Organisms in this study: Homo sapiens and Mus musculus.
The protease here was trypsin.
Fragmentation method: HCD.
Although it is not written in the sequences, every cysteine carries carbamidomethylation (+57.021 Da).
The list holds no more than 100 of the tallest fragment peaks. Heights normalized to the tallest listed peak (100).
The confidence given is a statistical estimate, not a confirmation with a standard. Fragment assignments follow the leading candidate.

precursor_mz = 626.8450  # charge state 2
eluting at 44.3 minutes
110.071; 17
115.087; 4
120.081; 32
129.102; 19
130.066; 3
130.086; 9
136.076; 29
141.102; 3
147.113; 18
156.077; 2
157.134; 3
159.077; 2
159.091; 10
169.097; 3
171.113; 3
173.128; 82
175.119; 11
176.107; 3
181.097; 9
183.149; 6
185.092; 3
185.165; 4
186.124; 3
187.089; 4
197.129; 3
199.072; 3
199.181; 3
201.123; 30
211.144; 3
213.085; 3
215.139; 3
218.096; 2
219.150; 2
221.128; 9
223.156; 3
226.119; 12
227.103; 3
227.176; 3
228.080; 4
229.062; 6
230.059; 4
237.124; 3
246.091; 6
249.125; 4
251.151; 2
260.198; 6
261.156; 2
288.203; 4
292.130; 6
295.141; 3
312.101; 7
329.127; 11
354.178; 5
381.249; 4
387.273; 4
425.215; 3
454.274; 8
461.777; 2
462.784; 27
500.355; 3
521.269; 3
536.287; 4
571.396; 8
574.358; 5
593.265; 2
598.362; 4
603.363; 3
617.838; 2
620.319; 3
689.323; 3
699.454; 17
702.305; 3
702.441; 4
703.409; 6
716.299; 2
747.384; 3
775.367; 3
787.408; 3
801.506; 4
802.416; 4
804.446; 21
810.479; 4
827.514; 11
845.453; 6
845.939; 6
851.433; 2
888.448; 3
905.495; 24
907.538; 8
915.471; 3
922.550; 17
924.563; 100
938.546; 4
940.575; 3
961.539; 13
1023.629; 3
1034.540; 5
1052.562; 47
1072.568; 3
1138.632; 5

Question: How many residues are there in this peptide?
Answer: 11 residues.

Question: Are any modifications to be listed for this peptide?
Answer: No, there is none to report.

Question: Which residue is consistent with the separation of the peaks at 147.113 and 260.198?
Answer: The step is 113.085; leucine or isoleucine (L/I) has residue mass 113.084 and matches it.

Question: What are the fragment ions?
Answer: 147.11: y1, 260.20: y2, 574.36: y5, 804.45: y7, 905.50: y8, 1052.56: y9, 201.12: b2, 129.10: y1-H2O, 130.09: y1-NH3, 775.37: b7-H2O, 173.13: a2, 617.84: precursor-H2O++, 120.08: imm F

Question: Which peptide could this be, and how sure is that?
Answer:
1. TVFTTENSILK	very high, 99%

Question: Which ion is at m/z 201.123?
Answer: The peak at m/z 201.123 is the ion b2, which here means the first 2 residues (TV), charge 1+.

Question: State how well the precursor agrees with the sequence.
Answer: With a calculated m/z of 626.8428, the error comes to +3.5 ppm.

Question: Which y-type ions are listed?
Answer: y1, y2, y5, y7, y8 and y9.

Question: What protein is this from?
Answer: CTP synthase 2 (Ctps2, P70303, Mus musculus), residues 455 to 465.